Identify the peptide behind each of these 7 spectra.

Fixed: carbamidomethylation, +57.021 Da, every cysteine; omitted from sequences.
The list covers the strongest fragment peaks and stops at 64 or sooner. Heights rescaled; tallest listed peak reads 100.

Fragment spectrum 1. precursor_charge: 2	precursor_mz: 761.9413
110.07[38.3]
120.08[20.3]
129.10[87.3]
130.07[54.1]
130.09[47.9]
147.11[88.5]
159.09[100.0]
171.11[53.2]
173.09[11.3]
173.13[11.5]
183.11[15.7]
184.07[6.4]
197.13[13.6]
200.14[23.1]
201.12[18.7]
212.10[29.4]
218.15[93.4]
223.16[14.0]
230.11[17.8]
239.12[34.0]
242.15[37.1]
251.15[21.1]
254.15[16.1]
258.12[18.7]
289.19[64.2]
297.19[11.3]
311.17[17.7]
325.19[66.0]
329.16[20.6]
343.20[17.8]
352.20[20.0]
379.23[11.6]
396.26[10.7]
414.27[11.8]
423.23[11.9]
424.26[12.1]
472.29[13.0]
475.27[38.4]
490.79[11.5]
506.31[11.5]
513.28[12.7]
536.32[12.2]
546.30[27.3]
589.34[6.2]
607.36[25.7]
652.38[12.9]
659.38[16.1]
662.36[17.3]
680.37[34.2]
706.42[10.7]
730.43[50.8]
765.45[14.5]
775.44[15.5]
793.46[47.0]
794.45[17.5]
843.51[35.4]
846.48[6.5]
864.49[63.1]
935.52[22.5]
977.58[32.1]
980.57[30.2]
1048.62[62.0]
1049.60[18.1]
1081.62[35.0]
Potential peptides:
1. LGATVTHLALAWAAK [0.99]
Mods: none | Mass error: +0.9 ppm | Intensity explained: 79% | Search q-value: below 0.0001 | Taxon: Neurospora crassa | Precursor neutral mass: 1521.868 Da
Peak annotations:
- immonium H, 110.07
- y1-H2O+, 129.10
- y1-NH3+, 130.09
- y1+, 147.11
- immonium W, 159.09
- b2+, 171.11
- int AT, 173.09
- y2-H2O+, 200.14
- y2-NH3+, 201.12
- int GAT-H2O, 212.10
- y2+, 218.15
- int HL-CO, 223.16
- int GAT, 230.11
- int TH, 239.12
- b3+, 242.15
- int HL, 251.15
- int AW, 258.12
- y3+, 289.19
- b4-H2O+, 325.19
- b4+, 343.20
- int THL, 352.20
- int THLA, 423.23
- b5-H2O+, 424.26
- y4+, 475.27
- y9++, 490.79
- y5+, 546.30
- a7+, 652.38
- y6+, 659.38
- b7-H2O+, 662.36
- b7+, 680.37
- y7+, 730.43
- b8-H2O+, 775.44
- b8+, 793.46
- y8+, 843.51
- b9-H2O+, 846.48
- b9+, 864.49
- b10+, 977.58
- y9+, 980.57
- b11+, 1048.62
- y10+, 1081.62

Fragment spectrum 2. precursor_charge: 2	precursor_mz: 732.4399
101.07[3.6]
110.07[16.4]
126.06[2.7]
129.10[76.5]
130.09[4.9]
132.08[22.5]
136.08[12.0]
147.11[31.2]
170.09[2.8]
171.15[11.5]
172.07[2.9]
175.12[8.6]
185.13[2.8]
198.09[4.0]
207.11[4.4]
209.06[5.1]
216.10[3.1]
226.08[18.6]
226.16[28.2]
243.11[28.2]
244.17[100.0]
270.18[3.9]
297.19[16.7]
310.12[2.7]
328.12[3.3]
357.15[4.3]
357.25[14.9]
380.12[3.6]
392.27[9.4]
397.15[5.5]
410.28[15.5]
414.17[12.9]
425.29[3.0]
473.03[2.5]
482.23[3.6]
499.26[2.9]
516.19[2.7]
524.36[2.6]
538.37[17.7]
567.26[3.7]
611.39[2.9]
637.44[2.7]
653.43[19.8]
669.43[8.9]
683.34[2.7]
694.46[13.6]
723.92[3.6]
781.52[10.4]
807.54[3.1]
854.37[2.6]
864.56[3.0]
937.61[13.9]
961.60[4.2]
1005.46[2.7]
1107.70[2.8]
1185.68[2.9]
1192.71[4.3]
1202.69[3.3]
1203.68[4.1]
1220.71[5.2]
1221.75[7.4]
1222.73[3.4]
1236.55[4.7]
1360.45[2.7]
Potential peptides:
1. NQNGLGVKPAKLPK [0.99]
Mods: none | Mass error: +2.2 ppm | Intensity explained: 68% | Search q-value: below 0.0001 | Taxon: Neurospora crassa | Precursor neutral mass: 1462.865 Da
Peak annotations:
- immonium Q, 101.07
- y1-H2O+, 129.10
- y1-NH3+, 130.09
- y1+, 147.11
- int NG, 172.07
- b2-NH3+, 226.08
- y2-H2O+, 226.16
- b2+, 243.11
- y2+, 244.17
- int LGV, 270.18
- int KPA, 297.19
- b3+, 357.15
- y3+, 357.25
- b4-NH3+, 397.15
- int PAKL, 410.28
- b4+, 414.17
- b6-NH3+, 567.26
- y12++, 611.39
- y6+, 653.43
- b7+, 683.34
- precursor-NH3++, 723.92
- y7+, 781.52
- y9+, 937.61
- a12+, 1192.71
- b12-H2O+, 1202.69
- b12-NH3+, 1203.68
- b12+, 1220.71
- y12+, 1221.75

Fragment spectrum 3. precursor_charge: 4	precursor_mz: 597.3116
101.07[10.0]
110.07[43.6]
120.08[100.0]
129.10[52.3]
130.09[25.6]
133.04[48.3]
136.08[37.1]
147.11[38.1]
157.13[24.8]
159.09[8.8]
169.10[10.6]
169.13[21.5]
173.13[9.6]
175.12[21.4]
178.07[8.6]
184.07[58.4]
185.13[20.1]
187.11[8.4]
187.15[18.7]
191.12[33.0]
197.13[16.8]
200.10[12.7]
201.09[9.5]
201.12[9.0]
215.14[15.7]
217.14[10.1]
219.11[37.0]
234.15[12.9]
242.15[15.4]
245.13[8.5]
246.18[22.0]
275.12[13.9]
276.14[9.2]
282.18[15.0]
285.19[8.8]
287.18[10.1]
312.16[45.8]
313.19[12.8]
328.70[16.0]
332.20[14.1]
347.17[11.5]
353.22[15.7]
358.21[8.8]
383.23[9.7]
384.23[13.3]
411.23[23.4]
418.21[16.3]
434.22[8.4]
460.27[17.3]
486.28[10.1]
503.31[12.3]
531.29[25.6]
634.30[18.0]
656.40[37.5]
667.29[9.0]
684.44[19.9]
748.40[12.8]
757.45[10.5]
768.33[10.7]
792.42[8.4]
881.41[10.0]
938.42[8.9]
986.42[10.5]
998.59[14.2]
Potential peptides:
1. FALAGAICCSVTHGALTPVDVVK [0.90]
Mods: only the fixed ones | Mass error: -0.5 ppm | Intensity explained: 53% | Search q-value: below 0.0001 | Taxon: Neurospora crassa | Precursor neutral mass: 2385.217 Da
Peak annotations:
- immonium H, 110.07
- immonium F, 120.08
- y1-H2O+, 129.10
- y1-NH3+, 130.09
- immonium C(cam), 133.04
- y1+, 147.11
- y3++, 173.13
- a2+, 191.12
- int AGA, 200.10
- b2+, 219.11
- int LAG, 242.15
- y2+, 246.18
- int PVD, 312.16
- int ALAG, 313.19
- y6++, 328.70
- b3+, 332.20
- int ALTP, 383.23
- int PVDV, 411.23
- y4+, 460.27
- b6+, 531.29
- y6+, 656.40
- y7+, 757.45
- y10+, 998.59

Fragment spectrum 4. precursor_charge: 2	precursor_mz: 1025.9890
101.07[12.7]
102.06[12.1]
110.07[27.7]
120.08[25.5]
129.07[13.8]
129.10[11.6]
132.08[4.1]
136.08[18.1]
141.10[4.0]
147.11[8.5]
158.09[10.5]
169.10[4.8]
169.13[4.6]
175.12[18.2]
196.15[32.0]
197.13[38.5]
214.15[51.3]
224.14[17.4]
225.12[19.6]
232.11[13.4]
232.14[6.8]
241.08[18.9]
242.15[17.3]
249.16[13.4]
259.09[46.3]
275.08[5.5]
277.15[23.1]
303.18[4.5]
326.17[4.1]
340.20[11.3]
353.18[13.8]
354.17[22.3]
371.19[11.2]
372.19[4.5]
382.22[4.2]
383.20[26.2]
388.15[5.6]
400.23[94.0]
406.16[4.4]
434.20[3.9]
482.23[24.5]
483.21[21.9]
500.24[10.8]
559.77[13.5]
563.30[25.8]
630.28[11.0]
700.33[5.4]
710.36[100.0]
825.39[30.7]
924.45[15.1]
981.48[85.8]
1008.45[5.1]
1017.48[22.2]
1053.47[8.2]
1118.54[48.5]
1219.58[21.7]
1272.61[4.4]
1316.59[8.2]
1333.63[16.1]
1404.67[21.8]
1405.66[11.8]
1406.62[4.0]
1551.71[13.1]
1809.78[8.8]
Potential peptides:
1. QIEEFANTHGVDFYPAGR [0.99]
Mods: none | Mass error: +4.4 ppm | Intensity explained: 82% | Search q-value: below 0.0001 | Taxon: Neurospora crassa | Precursor neutral mass: 2049.963 Da
Peak annotations:
- a1+, 101.07
- immonium E, 102.06
- immonium H, 110.07
- immonium F, 120.08
- int AG, 129.07
- immonium Y, 136.08
- int PA-CO, 141.10
- y1-NH3+, 158.09
- int PA, 169.10
- y1+, 175.12
- a2+, 214.15
- b2-H2O+, 224.14
- b2-NH3+, 225.12
- y2+, 232.14
- int EE-H2O, 241.08
- b2+, 242.15
- int EE, 259.09
- y3+, 303.18
- b3-H2O+, 353.18
- b3-NH3+, 354.17
- b3+, 371.19
- y4-H2O+, 382.22
- y4-NH3+, 383.20
- int EEF-H2O, 388.15
- y4+, 400.23
- int EEF, 406.16
- int FANT, 434.20
- b4-H2O+, 482.23
- b4-NH3+, 483.21
- b4+, 500.24
- y10++, 559.77
- y5+, 563.30
- b5-NH3+, 630.28
- b6-H2O+, 700.33
- y6+, 710.36
- y7+, 825.39
- y8+, 924.45
- y9+, 981.48
- precursor-NH3++, 1017.48
- b9-NH3+, 1053.47
- y10+, 1118.54
- y11+, 1219.58
- y12-NH3+, 1316.59
- y12+, 1333.63
- y13+, 1404.67

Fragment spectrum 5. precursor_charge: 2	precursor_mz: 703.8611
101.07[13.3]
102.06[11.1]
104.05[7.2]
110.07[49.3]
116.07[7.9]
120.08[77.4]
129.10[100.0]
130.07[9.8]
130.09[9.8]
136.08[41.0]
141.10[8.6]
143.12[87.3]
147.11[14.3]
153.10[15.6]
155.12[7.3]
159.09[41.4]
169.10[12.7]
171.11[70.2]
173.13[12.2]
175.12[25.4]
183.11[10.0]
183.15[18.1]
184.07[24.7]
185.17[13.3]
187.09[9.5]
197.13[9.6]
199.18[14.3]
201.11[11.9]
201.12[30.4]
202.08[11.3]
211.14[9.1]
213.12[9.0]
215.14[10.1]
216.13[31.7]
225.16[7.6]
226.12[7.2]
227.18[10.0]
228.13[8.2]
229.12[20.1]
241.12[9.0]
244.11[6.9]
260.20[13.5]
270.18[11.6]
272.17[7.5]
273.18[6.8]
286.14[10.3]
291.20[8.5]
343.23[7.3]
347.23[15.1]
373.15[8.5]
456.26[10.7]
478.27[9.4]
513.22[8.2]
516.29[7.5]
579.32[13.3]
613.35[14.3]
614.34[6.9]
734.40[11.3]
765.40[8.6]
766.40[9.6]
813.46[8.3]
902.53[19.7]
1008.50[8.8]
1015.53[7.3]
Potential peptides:
1. AVVEGWWTMSKI [0.99]
Mods: none | Mass error: +0.9 ppm | Intensity explained: 29% | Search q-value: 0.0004 | Taxon: Neurospora crassa | Precursor neutral mass: 1405.708 Da
Peak annotations:
- immonium E, 102.06
- immonium M, 104.05
- a2+, 143.12
- b2-H2O+, 153.10
- immonium W, 159.09
- b2+, 171.11
- y2+, 260.20
- b3+, 270.18
- int VEG, 286.14
- y3+, 347.23
- int EGW, 373.15
- y4+, 478.27
- y5+, 579.32
- y6+, 765.40
- y8+, 1008.50

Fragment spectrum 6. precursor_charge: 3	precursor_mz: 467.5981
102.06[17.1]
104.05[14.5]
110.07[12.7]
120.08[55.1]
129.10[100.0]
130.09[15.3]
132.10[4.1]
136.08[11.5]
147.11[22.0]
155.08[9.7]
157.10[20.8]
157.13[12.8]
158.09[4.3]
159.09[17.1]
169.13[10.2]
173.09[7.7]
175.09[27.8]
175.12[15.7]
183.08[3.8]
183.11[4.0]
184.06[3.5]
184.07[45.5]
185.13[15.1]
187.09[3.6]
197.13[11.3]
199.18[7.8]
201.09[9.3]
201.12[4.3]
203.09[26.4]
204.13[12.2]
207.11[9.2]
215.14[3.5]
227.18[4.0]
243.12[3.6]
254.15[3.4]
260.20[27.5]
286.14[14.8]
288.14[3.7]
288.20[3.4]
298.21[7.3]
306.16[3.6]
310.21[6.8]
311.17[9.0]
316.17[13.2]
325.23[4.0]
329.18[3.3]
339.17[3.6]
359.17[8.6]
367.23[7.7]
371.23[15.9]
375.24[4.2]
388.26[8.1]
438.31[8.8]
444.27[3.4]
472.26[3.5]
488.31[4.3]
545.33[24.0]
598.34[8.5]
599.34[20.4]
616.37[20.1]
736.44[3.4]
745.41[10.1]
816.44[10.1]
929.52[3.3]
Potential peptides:
1. GVMALLAEAGVELK [0.99]
Mods: none | Mass error: -1.4 ppm | Intensity explained: 47% | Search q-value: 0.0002 | Taxon: Neurospora crassa | Precursor neutral mass: 1399.772 Da
Peak annotations:
- immonium E, 102.06
- immonium M, 104.05
- a2+, 129.10
- y1-NH3+, 130.09
- y1+, 147.11
- b2+, 157.10
- y2+, 260.20
- int GVE, 286.14
- b3+, 288.14
- int ALL, 298.21
- int MAL, 316.17
- b4+, 359.17
- y3-H2O+, 371.23
- a5+, 444.27
- b5+, 472.26
- y4+, 488.31
- y5+, 545.33
- y6-NH3+, 599.34
- y6+, 616.37
- y7+, 745.41
- y8+, 816.44
- y9+, 929.52

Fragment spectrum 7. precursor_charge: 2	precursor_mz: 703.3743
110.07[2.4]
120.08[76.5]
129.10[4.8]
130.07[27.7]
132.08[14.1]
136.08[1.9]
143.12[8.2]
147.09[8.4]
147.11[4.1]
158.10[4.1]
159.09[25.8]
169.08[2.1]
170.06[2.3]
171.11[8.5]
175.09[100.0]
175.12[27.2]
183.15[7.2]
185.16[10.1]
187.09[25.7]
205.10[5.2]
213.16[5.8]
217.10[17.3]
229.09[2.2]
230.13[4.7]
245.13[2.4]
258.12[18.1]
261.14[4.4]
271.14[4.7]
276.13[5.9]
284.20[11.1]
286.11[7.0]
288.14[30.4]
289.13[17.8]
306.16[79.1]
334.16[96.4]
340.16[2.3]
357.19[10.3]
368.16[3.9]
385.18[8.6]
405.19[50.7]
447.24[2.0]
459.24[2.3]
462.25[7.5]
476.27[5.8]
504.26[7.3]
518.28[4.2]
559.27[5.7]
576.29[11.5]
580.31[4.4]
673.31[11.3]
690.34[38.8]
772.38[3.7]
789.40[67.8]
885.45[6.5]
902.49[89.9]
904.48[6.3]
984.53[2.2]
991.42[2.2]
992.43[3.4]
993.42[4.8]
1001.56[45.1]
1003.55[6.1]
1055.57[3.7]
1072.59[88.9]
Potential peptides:
1. FWAVLVNNGVMR [0.99]
Mods: none | Mass error: +0.3 ppm | Intensity explained: 73% | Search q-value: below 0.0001 | Taxon: Neurospora crassa | Precursor neutral mass: 1404.734 Da
Peak annotations:
- immonium F, 120.08
- int AV-CO, 143.12
- y1-NH3+, 158.10
- immonium W, 159.09
- int AV, 171.11
- y1+, 175.12
- int VL-CO, 185.16
- int VL, 213.16
- int NN, 229.09
- int WA-CO, 230.13
- int WA, 258.12
- int NGV, 271.14
- int AVL, 284.20
- int NNG, 286.11
- y2-NH3+, 289.13
- y2+, 306.16
- b2+, 334.16
- int WAV, 357.19
- int VNNG, 385.18
- b3+, 405.19
- y4+, 462.25
- a4+, 476.27
- b4+, 504.26
- y5-NH3+, 559.27
- y5+, 576.29
- y6-NH3+, 673.31
- y6+, 690.34
- y7-NH3+, 772.38
- y7+, 789.40
- y8+, 902.49
- y9-NH3+, 984.53
- y9+, 1001.56
- y10-NH3+, 1055.57
- y10+, 1072.59

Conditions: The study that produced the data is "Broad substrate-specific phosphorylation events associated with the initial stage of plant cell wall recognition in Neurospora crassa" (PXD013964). Organism(s): Neurospora crassa. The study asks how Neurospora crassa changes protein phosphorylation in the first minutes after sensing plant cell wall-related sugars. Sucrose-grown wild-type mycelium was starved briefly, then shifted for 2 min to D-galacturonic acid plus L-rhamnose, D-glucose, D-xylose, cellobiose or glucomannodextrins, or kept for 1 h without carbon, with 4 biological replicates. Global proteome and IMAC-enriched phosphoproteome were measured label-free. Sample details: strain: FGSC 2489; genotype: wild type; medium: Vogel's salts, pre-grown on 2% sucrose; treatment: cellobiose; dose: 0.5%; time: 2 minute. Digested with trypsin. Run on Q Exactive.